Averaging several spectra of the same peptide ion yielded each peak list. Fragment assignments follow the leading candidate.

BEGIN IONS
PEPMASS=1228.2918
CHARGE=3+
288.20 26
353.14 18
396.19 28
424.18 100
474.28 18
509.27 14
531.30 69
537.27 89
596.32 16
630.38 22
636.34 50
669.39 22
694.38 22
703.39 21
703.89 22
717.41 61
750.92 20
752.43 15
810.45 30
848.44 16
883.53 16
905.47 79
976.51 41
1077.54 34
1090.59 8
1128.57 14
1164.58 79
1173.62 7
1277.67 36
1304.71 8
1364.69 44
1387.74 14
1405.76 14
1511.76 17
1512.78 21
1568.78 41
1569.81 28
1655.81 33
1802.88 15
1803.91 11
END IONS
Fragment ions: 288.20 -> y2 +IR; 474.28 -> y3 +W; 531.30 -> y4 +G; 630.38 -> y5 +V; 717.41 -> y6 +S; 848.44 -> y7 +M; 905.47 -> y8 +G; 976.51 -> y9 +A; 1077.54 -> y10 +T; 1164.58 -> y11 +S; 1277.67 -> y12 +L; 1364.69 -> y13 +S; 1511.76 -> y14 +F; 1568.78 -> y15 +G; 1655.81 -> y16 +S; 1802.88 -> y17 +F; 353.14 -> b4; 424.18 -> b5 +A; 537.27 -> b6 +L; 636.34 -> b7 +V; 1090.59 -> b11; 596.32 -> b12^2 +T; 1304.71 -> b13 +L; 1405.76 -> b14 +T; 703.39 -> b14^2; 810.45 -> b16^2 +LT; 1173.62 -> b12-18; 1387.74 -> b14-18; 694.38 -> b14-18^2; 750.92 -> b15-18^2; 396.19 -> a5; 509.27 -> a6; 703.89 -> b14^2 M+1; 1512.78 -> y14 M+1; 1569.81 -> y15 M+1; 1803.91 -> y17 M+1
Candidate sequences:
#1 E[-18.0106]SGPALVKPTQTLTLTC[+57.0215]TFSGFSLSTAGMSVGWIR	very high, 99%
PTMs: cyclisation to pyroglutamate on E1 and carbamidomethylation on C17
Elemental formula: C164H260N42O50S2
Theoretical neutral mass: 3681.8535 Da
Explained intensity: 95%
Order not fixed by the main ion series: E1-P4, K8-Q11, L15-T16, C17-T18, I34-R35

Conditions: Frag. method: HCD.